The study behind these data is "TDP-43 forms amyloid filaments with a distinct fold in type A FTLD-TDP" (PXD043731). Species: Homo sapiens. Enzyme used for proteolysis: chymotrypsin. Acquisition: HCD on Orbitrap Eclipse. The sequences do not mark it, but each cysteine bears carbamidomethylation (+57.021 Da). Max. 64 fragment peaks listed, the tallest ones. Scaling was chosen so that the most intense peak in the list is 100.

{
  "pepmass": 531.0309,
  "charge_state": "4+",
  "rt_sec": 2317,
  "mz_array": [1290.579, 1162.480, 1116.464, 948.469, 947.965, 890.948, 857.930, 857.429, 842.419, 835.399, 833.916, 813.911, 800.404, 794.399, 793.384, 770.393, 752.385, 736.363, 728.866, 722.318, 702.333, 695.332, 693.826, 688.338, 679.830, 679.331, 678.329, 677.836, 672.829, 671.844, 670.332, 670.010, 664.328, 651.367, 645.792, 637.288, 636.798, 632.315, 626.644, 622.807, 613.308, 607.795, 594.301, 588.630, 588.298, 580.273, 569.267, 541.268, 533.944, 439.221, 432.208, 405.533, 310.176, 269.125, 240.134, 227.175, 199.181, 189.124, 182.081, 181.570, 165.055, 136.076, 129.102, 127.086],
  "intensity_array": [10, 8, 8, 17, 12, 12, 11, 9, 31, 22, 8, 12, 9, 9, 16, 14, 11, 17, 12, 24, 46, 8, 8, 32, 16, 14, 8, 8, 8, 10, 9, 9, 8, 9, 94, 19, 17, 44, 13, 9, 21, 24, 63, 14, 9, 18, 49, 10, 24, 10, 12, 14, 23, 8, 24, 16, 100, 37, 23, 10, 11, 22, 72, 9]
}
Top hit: IIGGPGSGKGTQCEKLVEKY (0.99)
Calculated monoisotopic mass: 2120.0936 Da | Precursor mass error: +0.4 ppm | Bonds covered: 12 of 19 | From protein: Adenylate kinase isoenzyme 5 (AK5, Q9Y6K8) | Position in protein: 381-400 | Organism: Homo sapiens
Peak annotations: Imm-Y 136.076 | y1 182.081 | a2 199.181 | b2 227.175 | internal GGPG 269.125 | y2 310.176 | y3 439.221 | y16+++ 594.301 | y17+++ 613.308 | y18+++ 632.315 | y5 651.367 | y19+++ 670.010 | y11++ 677.836 | y13++ 770.393 | y14++ 813.911 | y15-NH3++ 833.916 | y15++ 842.419 | y16++ 890.948 | y18++ 947.965 | y18++ isotope 948.469